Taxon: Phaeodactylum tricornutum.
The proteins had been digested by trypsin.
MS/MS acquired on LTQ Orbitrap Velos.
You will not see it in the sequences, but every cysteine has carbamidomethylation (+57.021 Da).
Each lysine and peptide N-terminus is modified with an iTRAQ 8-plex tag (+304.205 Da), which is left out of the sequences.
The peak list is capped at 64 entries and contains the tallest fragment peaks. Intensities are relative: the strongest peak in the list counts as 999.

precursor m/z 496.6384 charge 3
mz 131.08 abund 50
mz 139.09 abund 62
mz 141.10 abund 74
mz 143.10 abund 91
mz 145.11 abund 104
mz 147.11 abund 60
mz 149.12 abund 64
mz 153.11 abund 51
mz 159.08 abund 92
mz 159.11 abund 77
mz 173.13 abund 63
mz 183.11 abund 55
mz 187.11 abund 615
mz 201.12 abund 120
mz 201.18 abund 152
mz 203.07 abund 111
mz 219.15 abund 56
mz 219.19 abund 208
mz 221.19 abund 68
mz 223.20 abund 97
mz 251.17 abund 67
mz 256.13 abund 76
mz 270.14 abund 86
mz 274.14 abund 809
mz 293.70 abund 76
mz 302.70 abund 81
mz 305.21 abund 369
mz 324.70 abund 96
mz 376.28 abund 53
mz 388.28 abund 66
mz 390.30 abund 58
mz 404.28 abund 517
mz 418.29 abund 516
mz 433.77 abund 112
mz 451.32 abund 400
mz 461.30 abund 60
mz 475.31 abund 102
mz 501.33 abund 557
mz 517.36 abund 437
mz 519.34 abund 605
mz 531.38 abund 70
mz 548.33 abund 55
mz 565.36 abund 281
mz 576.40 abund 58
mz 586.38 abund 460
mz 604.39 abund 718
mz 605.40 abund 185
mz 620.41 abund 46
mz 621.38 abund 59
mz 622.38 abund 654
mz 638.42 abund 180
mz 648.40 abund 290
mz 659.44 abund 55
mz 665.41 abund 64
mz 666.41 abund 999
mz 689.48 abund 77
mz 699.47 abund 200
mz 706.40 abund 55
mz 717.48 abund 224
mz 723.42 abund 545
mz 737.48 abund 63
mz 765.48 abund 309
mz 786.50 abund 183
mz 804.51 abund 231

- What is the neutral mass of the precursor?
  1486.893 Da; that is (m/z − 1.00728) times 3.

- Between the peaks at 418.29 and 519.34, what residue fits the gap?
  That is a gap of 101.05, so it matches threonine (T) (residue mass 101.05).

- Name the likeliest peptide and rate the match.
  1) LTFVTGNK - 99%

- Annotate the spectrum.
  int. TG-CO at 131.08 | int. TG at 159.08 | int. VT-CO at 173.13 | int. VT-H2O at 183.11 | int. VT at 201.12 | tag ion at 305.21 | a1 at 390.30 | b1 at 418.29 | y1 at 451.32 | b2-H2O at 501.33 | b2 at 519.34 | y2-NH3 at 548.33 | y2 at 565.36 | y3 at 622.38 | a3 at 638.42 | b3-H2O at 648.40 | b3 at 666.41 | y4-NH3 at 706.40 | y4 at 723.42 | a4 at 737.48 | b4 at 765.48

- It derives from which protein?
  XTP/dITP diphosphatase (PTTT1_LOCUS43441, A0A8J9X8L7), residues 5 to 12.

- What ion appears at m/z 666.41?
  The signal at m/z 666.41 corresponds to b3, namely the first 3 residues (LTF), charge 1+.

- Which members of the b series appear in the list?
  b1, b2, b3 and b4.

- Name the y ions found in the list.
  y1, y2, y3 and y4.